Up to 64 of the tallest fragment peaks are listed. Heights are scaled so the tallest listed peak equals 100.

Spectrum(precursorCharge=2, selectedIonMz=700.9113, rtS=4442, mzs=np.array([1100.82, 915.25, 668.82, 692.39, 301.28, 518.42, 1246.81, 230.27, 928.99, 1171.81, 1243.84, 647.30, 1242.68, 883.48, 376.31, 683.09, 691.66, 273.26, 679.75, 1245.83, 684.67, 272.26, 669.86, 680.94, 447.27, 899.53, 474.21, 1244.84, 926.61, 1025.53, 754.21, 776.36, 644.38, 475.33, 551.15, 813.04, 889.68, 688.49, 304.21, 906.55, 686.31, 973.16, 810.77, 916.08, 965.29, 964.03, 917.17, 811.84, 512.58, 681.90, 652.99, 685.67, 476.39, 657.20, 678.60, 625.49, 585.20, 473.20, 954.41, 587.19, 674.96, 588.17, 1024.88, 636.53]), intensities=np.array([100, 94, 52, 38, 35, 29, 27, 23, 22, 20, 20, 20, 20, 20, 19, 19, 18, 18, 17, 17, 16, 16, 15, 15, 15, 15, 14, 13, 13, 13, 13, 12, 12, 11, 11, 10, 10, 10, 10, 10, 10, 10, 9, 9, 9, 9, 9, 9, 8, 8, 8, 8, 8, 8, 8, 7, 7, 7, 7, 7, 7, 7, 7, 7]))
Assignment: (+229.16)-APNLEEAAK(+229.16) (very high)
Modified residues: a TMT 6/10/11-plex tag on the N-terminus and a TMT 6/10/11-plex tag on K9
Precursor error: +0.3 ppm
Cleavages seen: 7 of 8
From protein: Uncharacterized protein (PAPYR_3996, A0ABQ8UPF9)
Residues: 525-533
Protein's organism: Paratrimastix pyriformis
Residues whose order the peaks leave open: P2-N3
Identified fragments: 273.26 a1+, 301.28 b1+, 376.31 y1+, 447.27 y2+, 518.42 y3+, 625.49 b4+, 647.30 y4+, 692.39 precursor-H2O++, 776.36 y5+, 883.48 b6+, 889.68 y6+, 954.41 b7+, 1025.53 b8+, 1100.82 y8+

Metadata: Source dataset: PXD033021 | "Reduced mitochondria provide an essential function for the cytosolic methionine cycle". This sample is of Paratrimastix pyriformis origin. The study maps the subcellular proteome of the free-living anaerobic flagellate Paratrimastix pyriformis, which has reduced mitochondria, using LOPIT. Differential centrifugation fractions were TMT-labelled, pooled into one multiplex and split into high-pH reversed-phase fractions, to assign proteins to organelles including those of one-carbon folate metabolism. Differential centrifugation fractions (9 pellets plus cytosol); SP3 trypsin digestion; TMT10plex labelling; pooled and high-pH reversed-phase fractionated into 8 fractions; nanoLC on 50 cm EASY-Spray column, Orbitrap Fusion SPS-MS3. Conditions of this sample: material: cells; tmt channels: differential centrifugation subcellular fractions (LOPIT). Proteolysis: trypsin. Spectra were acquired by CID fragmentation; the instrument was Orbitrap Fusion. The fragment scans are low resolution (about ±0.5 m/z).